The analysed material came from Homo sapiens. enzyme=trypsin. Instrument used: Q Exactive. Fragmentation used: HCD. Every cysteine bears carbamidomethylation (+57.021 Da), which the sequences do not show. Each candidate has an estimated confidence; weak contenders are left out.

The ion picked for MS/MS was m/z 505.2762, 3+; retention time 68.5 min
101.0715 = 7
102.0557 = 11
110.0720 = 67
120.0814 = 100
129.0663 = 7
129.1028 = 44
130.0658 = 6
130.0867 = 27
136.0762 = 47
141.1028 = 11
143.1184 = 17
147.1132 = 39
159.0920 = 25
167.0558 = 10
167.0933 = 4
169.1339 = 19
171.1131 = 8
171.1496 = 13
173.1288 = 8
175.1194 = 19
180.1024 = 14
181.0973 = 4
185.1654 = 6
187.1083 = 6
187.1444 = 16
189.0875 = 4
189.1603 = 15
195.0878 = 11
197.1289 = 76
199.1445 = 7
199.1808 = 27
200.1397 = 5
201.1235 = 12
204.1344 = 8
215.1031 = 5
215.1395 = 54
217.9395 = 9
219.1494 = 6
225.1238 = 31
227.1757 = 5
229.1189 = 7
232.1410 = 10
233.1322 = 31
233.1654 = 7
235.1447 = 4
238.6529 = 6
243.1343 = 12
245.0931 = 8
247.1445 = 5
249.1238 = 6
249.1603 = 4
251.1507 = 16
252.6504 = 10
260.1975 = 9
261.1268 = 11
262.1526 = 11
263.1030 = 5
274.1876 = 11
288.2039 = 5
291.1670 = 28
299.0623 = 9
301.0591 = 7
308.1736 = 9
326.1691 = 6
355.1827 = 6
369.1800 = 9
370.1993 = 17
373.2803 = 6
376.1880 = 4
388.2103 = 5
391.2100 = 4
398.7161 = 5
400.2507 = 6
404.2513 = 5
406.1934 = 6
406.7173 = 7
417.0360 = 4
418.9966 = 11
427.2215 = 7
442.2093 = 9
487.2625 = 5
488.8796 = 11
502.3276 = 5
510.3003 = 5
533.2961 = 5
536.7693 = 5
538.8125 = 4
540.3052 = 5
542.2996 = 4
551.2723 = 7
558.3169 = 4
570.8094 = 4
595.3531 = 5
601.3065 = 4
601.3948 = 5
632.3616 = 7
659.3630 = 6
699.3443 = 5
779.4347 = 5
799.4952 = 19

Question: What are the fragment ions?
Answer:
mz,ion
147.1132,y1
260.1975,y2
373.2803,y3
187.1444,y3^2
502.3276,y4
601.3948,y5
799.4952,y7
400.2507,y7^2
542.2996,y9^2
570.8094,y10^2
261.1268,b2
129.1028,y1-H2O
130.0867,y1-NH3
510.3003,y9-CH4SO^2
533.2961,y9-H2O^2
538.8125,y10-CH4SO^2
197.1289,b2-CH4SO
233.1322,a2
102.0557,imm. E
110.0720,imm. H

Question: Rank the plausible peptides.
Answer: M[+15.9949]LLGHM[+15.9949]PTVELLK
Confidence: very strong

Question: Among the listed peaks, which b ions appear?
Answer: b2.

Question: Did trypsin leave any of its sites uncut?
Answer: Zero.

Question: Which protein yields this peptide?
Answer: PCI domain-containing protein 2 (PCID2, Q5JVF3), residues 260 to 272.

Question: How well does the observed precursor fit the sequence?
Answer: Error +1.6 ppm vs. calculated m/z 505.2754.